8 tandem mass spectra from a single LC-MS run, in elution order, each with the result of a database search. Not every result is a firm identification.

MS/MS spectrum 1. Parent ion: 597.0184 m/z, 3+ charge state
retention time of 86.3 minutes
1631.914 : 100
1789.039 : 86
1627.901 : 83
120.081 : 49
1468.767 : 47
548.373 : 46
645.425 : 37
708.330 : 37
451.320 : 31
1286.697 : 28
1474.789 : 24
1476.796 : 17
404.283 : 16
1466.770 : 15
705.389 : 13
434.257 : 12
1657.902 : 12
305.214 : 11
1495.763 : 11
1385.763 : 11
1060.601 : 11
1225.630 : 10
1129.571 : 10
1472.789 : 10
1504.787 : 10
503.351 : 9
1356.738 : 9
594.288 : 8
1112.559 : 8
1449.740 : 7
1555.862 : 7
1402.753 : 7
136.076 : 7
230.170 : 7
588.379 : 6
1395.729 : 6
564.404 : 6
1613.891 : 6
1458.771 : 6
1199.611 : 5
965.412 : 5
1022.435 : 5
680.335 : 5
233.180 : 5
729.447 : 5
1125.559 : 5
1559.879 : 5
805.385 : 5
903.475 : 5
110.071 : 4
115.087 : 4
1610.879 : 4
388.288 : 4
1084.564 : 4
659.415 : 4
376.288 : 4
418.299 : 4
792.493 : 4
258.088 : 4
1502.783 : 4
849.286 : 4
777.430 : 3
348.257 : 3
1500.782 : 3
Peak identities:
m/z 451.32: y1
m/z 564.40: y2
m/z 1060.60: y6
m/z 1286.70: y8
m/z 1385.76: y9
m/z 404.28: b1
m/z 503.35: b2
m/z 729.45: b4
m/z 1112.56: b7
m/z 376.29: a1
m/z 1084.56: a7
m/z 1789.04: precursor
m/z 305.21: cleaved tag
Peptide matches:
1. (tmtpro)-VVPEMTEILK(tmtpro) with a sodium ion in place of a proton (+21.982 Da); the site is not settled - 0.40
Measured neutral mass: 1788.033 Da

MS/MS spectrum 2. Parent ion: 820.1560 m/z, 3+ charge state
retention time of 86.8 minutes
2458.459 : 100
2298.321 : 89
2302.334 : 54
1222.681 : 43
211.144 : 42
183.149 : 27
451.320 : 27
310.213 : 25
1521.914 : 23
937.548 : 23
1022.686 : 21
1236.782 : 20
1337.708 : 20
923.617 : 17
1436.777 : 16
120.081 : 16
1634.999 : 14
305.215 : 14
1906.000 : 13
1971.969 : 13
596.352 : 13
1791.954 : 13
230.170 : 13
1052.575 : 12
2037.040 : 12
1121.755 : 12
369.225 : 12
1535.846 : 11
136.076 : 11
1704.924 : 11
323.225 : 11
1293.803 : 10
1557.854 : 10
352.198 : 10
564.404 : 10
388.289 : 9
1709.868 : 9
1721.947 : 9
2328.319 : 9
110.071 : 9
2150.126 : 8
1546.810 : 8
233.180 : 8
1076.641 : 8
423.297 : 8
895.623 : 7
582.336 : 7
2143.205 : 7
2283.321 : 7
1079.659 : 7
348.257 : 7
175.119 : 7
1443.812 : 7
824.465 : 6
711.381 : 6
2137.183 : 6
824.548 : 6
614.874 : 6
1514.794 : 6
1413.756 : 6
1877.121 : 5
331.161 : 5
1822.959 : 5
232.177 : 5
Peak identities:
m/z 175.12: y1
m/z 369.23: y3
m/z 582.34: y5
m/z 711.38: y6
m/z 824.47: y7
m/z 937.55: y8
m/z 1052.58: y9
m/z 1222.68: y11
m/z 1337.71: y12
m/z 1436.78: y13
m/z 1535.85: y14
m/z 1721.95: y16
m/z 824.55: b2
m/z 923.62: b3
m/z 1022.69: b4
m/z 1121.76: b5
m/z 1236.78: b6
m/z 1293.80: b7
m/z 1521.91: b9
m/z 1635.00: b10
m/z 1877.12: b12
m/z 352.20: y3-NH3
m/z 1704.92: y16-NH3
m/z 895.62: a3
m/z 2458.46: precursor
m/z 305.22: cleaved tag
Peptide matches:
1. (tmtpro)-K(tmtpro)SVVVN(deam)GIDLLENVPPR - 0.99
Backbone bonds with an ion: 14 of 16
Measured neutral mass: 2457.446 Da
Order not shown by the fragments: N13-V14

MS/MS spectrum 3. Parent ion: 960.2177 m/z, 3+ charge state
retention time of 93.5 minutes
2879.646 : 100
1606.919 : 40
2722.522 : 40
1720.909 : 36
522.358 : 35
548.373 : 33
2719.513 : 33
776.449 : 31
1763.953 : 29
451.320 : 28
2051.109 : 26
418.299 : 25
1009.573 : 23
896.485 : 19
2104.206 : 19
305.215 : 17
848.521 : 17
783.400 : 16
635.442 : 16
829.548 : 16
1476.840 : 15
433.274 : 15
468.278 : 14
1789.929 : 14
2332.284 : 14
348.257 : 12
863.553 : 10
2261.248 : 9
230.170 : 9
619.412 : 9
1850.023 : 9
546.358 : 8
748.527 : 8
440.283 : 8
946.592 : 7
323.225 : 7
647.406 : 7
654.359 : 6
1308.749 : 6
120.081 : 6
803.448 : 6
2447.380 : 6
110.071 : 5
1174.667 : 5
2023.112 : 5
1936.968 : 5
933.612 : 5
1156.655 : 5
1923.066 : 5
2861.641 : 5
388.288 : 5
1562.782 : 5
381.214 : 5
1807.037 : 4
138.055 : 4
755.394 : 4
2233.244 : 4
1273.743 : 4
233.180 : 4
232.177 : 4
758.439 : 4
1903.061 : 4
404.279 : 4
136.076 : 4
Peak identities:
m/z 451.32: y1
m/z 548.37: y2
m/z 619.41: y3
m/z 829.55: y5
m/z 1308.75: y10
m/z 433.27: b1
m/z 546.36: b2
m/z 647.41: b3
m/z 776.45: b4
m/z 1174.67: b8
m/z 1273.74: b9
m/z 758.44: b4-H2O
m/z 1156.66: b8-H2O
m/z 305.22: cleaved tag
Peptide matches:
1. (tmtpro)-QITEPSITVPSIGLSAEPLAPK(tmtpro) + a sodium ion in place of a proton (+21.982 Da) (site open) - 0.90
Measured neutral mass: 2877.631 Da

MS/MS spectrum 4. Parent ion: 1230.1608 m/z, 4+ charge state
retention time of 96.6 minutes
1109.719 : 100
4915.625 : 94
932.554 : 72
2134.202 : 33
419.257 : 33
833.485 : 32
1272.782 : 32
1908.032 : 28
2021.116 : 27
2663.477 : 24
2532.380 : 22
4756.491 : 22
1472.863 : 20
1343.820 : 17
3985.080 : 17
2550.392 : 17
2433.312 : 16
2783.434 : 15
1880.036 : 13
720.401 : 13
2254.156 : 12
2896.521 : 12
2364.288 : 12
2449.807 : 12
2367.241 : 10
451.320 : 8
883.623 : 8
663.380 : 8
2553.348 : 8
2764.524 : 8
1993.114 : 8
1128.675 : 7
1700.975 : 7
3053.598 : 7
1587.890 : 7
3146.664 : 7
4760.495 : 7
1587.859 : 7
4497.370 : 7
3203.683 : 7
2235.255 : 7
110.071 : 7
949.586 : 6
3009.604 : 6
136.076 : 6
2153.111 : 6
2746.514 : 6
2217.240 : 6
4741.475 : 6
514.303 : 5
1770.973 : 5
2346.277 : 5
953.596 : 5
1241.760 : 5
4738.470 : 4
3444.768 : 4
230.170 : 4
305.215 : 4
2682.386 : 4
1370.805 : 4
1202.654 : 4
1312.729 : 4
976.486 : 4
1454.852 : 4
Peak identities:
m/z 451.32: y1
m/z 883.62: y2
m/z 1109.72: y4
m/z 1272.78: y5
m/z 1343.82: y6
m/z 1472.86: y7
m/z 1587.89: y8
m/z 1700.98: y9
m/z 2153.11: y12
m/z 2254.16: y13
m/z 2367.24: y14
m/z 2553.35: y16
m/z 2682.39: y17
m/z 2783.43: y18
m/z 2896.52: y19
m/z 3009.60: y20
m/z 3146.66: y21
m/z 3203.68: y22
m/z 3985.08: y29
m/z 419.26: b1
m/z 663.38: b3
m/z 720.40: b4
m/z 833.49: b5
m/z 932.55: b6
m/z 1128.68: b8
m/z 1241.76: b9
m/z 1370.81: b10
m/z 1770.97: b14
m/z 1908.03: b15
m/z 2021.12: b16
m/z 2134.20: b17
m/z 2235.26: b18
m/z 2364.29: b19
m/z 2550.39: b21
m/z 2663.48: b22
m/z 2764.52: b23
m/z 3053.60: b25
m/z 3444.77: b28
m/z 1454.85: y7-H2O
m/z 2217.24: b18-H2O
m/z 2346.28: b19-H2O
m/z 2433.31: b20-H2O
m/z 2532.38: b21-H2O
m/z 2746.51: b23-H2O
m/z 1880.04: a15
m/z 1993.11: a16
m/z 514.30: internal-PFGLV
m/z 110.07: imm(H)
m/z 136.08: imm(Y)
m/z 305.22: cleaved tag
Peptide matches:
1. (tmtpro)-NPFGLVPVLENTQGHLITESVITC(cam)EYLDEAYPEK(tmtpro)K(tmtpro) as its M+1 isotope - 0.99
Backbone bonds with an ion: 27 of 34
Measured neutral mass: 4916.614 Da (M+1 peak)
Order not shown by the fragments: P2-F3, P7-V8, N11-Q13, S20-V21, C24-E25, P32-E33

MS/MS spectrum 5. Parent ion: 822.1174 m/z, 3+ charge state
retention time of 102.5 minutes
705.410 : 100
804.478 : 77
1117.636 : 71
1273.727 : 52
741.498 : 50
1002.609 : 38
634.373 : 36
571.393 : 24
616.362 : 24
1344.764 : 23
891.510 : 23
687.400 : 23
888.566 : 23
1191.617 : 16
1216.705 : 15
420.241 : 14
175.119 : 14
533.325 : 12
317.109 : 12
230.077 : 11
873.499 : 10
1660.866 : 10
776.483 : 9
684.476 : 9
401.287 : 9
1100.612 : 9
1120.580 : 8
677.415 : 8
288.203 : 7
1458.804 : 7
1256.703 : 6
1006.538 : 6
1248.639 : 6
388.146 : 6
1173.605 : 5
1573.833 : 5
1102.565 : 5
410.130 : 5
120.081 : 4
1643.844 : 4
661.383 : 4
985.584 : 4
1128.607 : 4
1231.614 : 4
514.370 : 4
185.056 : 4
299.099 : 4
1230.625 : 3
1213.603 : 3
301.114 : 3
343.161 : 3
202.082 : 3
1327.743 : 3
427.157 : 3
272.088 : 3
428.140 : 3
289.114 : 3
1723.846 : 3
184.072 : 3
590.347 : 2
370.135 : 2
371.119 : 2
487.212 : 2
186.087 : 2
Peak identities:
m/z 175.12: y1
m/z 288.20: y2
m/z 401.29: y3
m/z 514.37: y4
m/z 571.39: y5
m/z 684.48: y6
m/z 741.50: y7
m/z 888.57: y8
m/z 1002.61: y9
m/z 1117.64: y10
m/z 1216.71: y11
m/z 1273.73: y12
m/z 1344.76: y13
m/z 1458.80: y14
m/z 1573.83: y15
m/z 1660.87: y16
m/z 420.24: b1
m/z 533.33: b2
m/z 634.37: b3
m/z 705.41: b4
m/z 804.48: b5
m/z 891.51: b6
m/z 1006.54: b7
m/z 1120.58: b8
m/z 1191.62: b9
m/z 1248.64: b10
m/z 1723.85: b14
m/z 985.58: y9-NH3
m/z 1100.61: y10-NH3
m/z 1256.70: y12-NH3
m/z 1327.74: y13-NH3
m/z 1643.84: y16-NH3
m/z 616.36: b3-H2O
m/z 687.40: b4-H2O
m/z 873.50: b6-H2O
m/z 1102.57: b8-H2O
m/z 1173.61: b9-H2O
m/z 1230.63: b10-H2O
m/z 1231.61: b10-NH3
m/z 677.42: a4
m/z 776.48: a5
m/z 186.09: internal-NA
m/z 202.08: internal-N(deam)N-CO
m/z 230.08: internal-N(deam)N
m/z 299.10: internal-SN(deam)N-H2O
m/z 301.11: internal-N(deam)NA
m/z 317.11: internal-SN(deam)N
m/z 343.16: internal-AGVD
m/z 388.15: internal-SN(deam)NA
m/z 120.08: imm(F)
Peptide matches:
1. (tmtpro)-DLTAVSN(deam)NAGVDNFGLGLLLR - 0.95
Backbone bonds with an ion: 20 of 20
Measured neutral mass: 2463.330 Da
Order not shown by the fragments: none

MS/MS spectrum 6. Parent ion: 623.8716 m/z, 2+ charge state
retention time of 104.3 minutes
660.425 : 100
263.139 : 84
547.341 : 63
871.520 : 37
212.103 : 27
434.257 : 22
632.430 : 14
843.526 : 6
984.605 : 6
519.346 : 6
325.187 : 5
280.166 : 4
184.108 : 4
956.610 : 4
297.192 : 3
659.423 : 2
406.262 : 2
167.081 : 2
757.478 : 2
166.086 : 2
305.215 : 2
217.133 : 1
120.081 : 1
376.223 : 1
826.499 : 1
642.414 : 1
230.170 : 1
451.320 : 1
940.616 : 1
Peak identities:
m/z 166.09: y1
m/z 263.14: y2
m/z 376.22: y3
m/z 434.26: b1
m/z 547.34: b2
m/z 660.43: b3
m/z 757.48: b4
m/z 871.52: b5
m/z 984.61: b6
m/z 642.41: b3-H2O
m/z 406.26: a1
m/z 519.35: a2
m/z 632.43: a3
m/z 843.53: a5
m/z 956.61: a6
m/z 184.11: internal-PN-CO
m/z 212.10: internal-PN
m/z 325.19: internal-IPN
m/z 120.08: imm(F)
m/z 305.22: cleaved tag
Peptide matches:
1. (tmtpro)-ELIPNIPF - 0.99
Backbone bonds with an ion: 7 of 7
Measured neutral mass: 1245.729 Da
Order not shown by the fragments: none

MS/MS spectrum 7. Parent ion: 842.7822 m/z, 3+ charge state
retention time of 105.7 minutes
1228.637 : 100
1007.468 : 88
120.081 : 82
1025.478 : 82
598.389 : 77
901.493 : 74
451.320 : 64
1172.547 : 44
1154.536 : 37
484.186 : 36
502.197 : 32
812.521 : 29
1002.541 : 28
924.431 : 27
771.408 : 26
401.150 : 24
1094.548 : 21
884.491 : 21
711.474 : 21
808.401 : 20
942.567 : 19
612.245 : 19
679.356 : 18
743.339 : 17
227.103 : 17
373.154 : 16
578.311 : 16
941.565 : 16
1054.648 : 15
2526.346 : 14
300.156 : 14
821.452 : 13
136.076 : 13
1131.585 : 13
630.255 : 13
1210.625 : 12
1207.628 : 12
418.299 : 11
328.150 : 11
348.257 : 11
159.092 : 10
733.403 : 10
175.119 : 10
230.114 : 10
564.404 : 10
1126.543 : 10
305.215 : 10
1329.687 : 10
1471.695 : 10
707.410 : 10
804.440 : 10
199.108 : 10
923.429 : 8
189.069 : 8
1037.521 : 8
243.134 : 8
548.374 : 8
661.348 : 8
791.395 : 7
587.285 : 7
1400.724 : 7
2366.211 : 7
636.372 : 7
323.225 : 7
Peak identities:
m/z 175.12: y1
m/z 733.40: y6
m/z 804.44: y7
m/z 901.49: y8
m/z 1002.54: y9
m/z 1131.59: y10
m/z 1228.64: y11
m/z 1329.69: y12
m/z 1400.72: y13
m/z 189.07: b2
m/z 587.29: b6
m/z 771.41: b8
m/z 884.49: b9
m/z 1210.63: y11-H2O
m/z 2526.35: precursor
m/z 300.16: internal-VEA
m/z 328.15: internal-TPE
Peptide matches:
1. MGVEAVLALLEATPETPAC(cam)VVSLR - 0.99
Backbone bonds with an ion: 13 of 23
Measured neutral mass: 2525.325 Da
Order not shown by the fragments: M1-G2, V3-V6, L7-A8, L10-E11, C19-L23

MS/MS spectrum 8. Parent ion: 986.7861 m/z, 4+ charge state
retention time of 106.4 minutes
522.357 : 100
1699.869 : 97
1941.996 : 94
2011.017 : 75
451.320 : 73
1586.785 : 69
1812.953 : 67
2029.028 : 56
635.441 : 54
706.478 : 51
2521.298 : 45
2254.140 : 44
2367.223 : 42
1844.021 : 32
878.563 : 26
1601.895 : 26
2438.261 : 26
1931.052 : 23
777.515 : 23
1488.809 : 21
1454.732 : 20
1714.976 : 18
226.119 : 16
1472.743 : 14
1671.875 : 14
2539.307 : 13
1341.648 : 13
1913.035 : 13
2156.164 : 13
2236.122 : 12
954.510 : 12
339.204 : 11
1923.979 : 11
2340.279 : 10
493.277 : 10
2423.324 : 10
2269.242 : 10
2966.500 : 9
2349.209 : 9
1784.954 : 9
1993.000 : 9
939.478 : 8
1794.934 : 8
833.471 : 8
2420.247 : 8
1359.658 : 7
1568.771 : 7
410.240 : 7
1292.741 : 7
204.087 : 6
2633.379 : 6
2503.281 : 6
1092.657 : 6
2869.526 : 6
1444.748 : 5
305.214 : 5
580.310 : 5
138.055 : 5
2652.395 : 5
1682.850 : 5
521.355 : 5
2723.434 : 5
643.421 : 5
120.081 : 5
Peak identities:
m/z 451.32: y1
m/z 522.36: y2
m/z 635.44: y3
m/z 706.48: y4
m/z 777.52: y5
m/z 878.56: y6
m/z 1092.66: y8
m/z 1292.74: y10
m/z 954.51: b5
m/z 1359.66: b10
m/z 1472.74: b11
m/z 1586.79: b12
m/z 1699.87: b13
m/z 1812.95: b14
m/z 1942.00: b15
m/z 2029.03: b16
m/z 2254.14: b18
m/z 2367.22: b19
m/z 2438.26: b20
m/z 2539.31: b21
m/z 2652.40: b22
m/z 2723.43: b23
m/z 643.42: b3-H3PO4
m/z 1341.65: b10-H2O
m/z 1454.73: b11-H2O
m/z 1488.81: b12-H3PO4
m/z 1568.77: b12-H2O
m/z 1601.90: b13-H3PO4
m/z 1682.85: b13-NH3
m/z 1714.98: b14-H3PO4
m/z 1794.93: b14-H2O
m/z 1844.02: b15-H3PO4
m/z 1923.98: b15-H2O
m/z 1931.05: b16-H3PO4
m/z 2011.02: b16-H2O
m/z 2156.16: b18-H3PO4
m/z 2236.12: b18-H2O
m/z 2269.24: b19-H3PO4
m/z 2349.21: b19-H2O
m/z 2340.28: b20-H3PO4
m/z 2420.25: b20-H2O
m/z 2521.30: b21-H2O
m/z 2869.53: b25-H3PO4
m/z 1444.75: a11
m/z 1671.88: a13
m/z 1784.95: a14
m/z 226.12: internal-PQ
m/z 339.20: internal-PQL
m/z 410.24: internal-PQLA
m/z 305.21: cleaved tag
Peptide matches:
1. (tmtpro)-RLS(ph)NVSSSGSINLLESPQLATLAEDVTAALAK(tmtpro) - 0.40
2. (tmtpro)-RLSNVSSS(ph)GSINLLESPQLATLAEDVTAALAK(tmtpro) - 0.20
3. (tmtpro)-RLSNVSS(ph)SGSINLLESPQLATLAEDVTAALAK(tmtpro) - 0.15
4. (tmtpro)-RLSNVS(ph)SSGSINLLESPQLATLAEDVTAALAK(tmtpro) - 0.15
The peaks do not settle the modification site.
Measured neutral mass: 3943.115 Da

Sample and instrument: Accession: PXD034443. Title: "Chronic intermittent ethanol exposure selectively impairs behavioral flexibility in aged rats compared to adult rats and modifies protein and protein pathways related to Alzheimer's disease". The sample derives from Rattus norvegicus. Recorded for this sample: material: hippocampus; time: aged (70 weeks old at start); tmt mix: ethanol gavage and water gavage rats; fraction: 6. The protease used was trypsin. The mass spectrometer used for acquisition was Q Exactive HF.